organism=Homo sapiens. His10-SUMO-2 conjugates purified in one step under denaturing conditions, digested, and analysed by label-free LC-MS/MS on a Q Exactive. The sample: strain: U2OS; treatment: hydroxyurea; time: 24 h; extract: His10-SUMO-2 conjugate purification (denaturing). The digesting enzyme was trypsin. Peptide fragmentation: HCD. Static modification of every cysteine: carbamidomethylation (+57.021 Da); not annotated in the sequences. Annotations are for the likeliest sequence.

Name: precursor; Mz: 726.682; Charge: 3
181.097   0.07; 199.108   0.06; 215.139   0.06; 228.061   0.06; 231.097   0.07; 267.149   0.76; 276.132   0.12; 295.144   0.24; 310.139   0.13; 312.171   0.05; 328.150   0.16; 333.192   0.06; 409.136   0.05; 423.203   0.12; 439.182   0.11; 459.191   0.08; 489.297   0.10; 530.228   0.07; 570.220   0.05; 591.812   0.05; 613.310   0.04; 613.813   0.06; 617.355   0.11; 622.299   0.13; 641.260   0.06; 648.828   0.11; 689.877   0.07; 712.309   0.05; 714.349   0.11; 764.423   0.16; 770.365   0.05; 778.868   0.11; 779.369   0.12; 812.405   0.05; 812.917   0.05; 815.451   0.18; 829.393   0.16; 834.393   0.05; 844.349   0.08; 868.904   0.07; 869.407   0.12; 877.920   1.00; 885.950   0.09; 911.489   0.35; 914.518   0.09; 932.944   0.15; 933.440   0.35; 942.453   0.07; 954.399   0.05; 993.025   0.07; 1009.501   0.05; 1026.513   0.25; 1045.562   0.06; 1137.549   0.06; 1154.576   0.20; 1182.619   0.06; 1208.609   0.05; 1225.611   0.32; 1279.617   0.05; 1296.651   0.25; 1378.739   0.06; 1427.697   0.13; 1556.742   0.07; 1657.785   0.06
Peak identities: 333.19 y_2 +WK; 489.30 y_3 +R; 617.36 y_4 +Q; 764.42 y_5 +F; 911.49 y_6 +F; 1026.51 y_7 +D; 1154.58 y_8 +Q; 1225.61 y_9 +A; 613.31 y_9++; 1296.65 y_10 +A; 648.83 y_10++; 1427.70 y_11 +M; 714.35 y_11++; 1556.74 y_12 +E; 778.87 y_12++; 1657.79 y_13 +T; 829.39 y_13++; 877.92 y_14++ +P; 295.14 b_2 +FF; 423.20 b_3 +Q; 1137.55 y_8-NH3; 1279.62 y_10-NH3; 770.37 y_12-NH3++; 869.41 y_14-NH3++; 932.94 y_15-H2O++; 933.44 y_15-NH3++; 267.15 a_2; 181.10 int. PT-H2O; 199.11 int. PT; 231.10 int. TE; 276.13 int. FQ; 310.14 int. PTE-H2O; 328.15 int. PTE; 459.19 int. PTEM; 530.23 int. PTEMA; 613.81 y_9++ isotope; 779.37 y_12++ isotope
Putative peptide: FFQPTEMAAQDFFQRWK selected as M+1 - very likely, 90%
PTMs: none | Molecular formula: C103H141N25O26S | Calculated monoisotopic mass: 2176.0200 Da | Share of listed intensity explained: 78% | Order not shown by the fragments: W16-K17